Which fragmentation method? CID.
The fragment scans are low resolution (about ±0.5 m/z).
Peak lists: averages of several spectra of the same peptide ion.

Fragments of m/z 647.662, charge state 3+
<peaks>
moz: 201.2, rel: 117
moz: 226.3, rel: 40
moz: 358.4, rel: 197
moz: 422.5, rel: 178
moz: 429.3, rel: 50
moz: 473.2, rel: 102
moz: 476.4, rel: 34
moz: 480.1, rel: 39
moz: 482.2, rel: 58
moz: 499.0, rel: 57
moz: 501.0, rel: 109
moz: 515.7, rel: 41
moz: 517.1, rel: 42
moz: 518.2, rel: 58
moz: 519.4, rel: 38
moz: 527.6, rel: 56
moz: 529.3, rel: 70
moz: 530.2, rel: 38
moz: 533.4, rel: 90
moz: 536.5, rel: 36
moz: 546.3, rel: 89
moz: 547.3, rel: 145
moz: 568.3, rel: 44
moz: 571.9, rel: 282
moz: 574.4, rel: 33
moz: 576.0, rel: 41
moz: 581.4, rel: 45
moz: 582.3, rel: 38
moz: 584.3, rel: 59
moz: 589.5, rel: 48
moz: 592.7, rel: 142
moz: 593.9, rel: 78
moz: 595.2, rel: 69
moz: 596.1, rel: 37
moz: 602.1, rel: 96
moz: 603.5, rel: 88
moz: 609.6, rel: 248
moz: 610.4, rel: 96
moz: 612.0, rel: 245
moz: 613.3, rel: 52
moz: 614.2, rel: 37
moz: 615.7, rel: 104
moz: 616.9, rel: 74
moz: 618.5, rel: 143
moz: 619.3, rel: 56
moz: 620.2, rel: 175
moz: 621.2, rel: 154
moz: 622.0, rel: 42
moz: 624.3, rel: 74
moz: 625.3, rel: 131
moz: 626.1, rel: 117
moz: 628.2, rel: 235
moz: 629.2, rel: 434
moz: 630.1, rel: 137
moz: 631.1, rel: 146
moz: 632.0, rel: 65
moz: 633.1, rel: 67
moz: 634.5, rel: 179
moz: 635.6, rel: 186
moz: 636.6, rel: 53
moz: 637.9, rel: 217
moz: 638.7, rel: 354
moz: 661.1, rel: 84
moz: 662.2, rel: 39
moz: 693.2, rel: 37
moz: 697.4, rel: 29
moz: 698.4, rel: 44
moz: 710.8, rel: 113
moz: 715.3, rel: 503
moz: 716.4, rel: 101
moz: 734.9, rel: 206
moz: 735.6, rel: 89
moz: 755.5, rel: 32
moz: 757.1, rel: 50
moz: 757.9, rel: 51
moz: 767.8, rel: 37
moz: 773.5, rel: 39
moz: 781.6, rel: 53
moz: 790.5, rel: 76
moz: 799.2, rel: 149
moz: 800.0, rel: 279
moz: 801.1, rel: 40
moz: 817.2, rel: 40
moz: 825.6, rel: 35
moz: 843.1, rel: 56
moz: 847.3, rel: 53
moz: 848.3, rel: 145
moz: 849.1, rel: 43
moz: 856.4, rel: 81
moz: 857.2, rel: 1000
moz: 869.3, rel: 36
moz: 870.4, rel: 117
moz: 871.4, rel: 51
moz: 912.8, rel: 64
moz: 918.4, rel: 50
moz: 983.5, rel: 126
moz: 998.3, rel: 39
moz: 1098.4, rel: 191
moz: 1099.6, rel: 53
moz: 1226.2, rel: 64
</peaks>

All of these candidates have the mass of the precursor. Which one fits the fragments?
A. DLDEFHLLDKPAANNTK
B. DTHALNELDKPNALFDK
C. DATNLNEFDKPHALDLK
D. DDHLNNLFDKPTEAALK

Result: A, DLDEFHLLDKPAANNTK. The matched b and y ions number 26 for A, 2 for B, 5 for C and 7 for D.

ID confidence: near certain
Annotation: 422.5 -> y8++ | 473.2 -> b4 | 529.3 -> y5-H2O | 533.4 -> y14+++ | 547.3 -> y5 | 571.9 -> y15+++ | 592.7 -> y11++ | 602.1 -> b5-H2O | 609.6 -> y16+++ | 618.5 -> y6 | 620.2 -> b5 | 715.3 -> y7 | 716.4 -> y7 isotope | 734.9 -> y13++ | 799.2 -> y14++ | 857.2 -> y15++ | 870.4 -> b7 | 871.4 -> b7 isotope | 983.5 -> b8 | 1098.4 -> b9 | 1099.6 -> b9 isotope